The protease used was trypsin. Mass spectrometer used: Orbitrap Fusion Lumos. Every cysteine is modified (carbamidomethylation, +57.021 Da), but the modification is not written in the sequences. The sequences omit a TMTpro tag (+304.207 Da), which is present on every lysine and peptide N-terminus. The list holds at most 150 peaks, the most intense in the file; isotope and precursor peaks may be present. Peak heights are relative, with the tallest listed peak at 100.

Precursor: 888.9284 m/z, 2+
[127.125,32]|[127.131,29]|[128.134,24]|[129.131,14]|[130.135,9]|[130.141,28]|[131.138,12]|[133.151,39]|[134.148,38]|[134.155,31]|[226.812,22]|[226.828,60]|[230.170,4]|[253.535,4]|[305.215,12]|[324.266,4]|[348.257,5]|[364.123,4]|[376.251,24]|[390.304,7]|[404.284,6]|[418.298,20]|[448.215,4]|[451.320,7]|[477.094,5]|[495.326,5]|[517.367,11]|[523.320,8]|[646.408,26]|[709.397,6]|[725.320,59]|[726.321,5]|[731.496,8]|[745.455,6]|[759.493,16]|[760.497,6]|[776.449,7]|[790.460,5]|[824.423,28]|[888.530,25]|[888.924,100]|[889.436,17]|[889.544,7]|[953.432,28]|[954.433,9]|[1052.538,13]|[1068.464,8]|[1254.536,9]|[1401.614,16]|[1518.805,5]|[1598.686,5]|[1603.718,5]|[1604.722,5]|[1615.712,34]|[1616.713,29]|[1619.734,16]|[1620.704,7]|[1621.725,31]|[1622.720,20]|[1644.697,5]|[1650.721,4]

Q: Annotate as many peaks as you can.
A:
* 127.125 = tag reporter
* 127.131 = tag reporter
* 128.134 = tag reporter
* 129.131 = tag reporter
* 130.135 = tag reporter
* 130.141 = tag reporter
* 131.138 = tag reporter
* 133.151 = tag reporter
* 134.148 = tag reporter
* 134.155 = tag reporter
* 305.215 = cleaved tag
* 348.257 = a1
* 376.251 = b1
* 448.215 = y4
* 495.326 = a2
* 523.320 = b2
* 709.397 = b3
* 725.320 = y6
* 726.321 = y6 isotope
* 824.423 = b4
* 888.924 = precursor++
* 953.432 = y8
* 954.433 = y8 isotope
* 1052.538 = b6
* 1068.464 = y9
* 1254.536 = y10
* 1401.614 = y11

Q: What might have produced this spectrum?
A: AFWDIDYNSGER (0.99)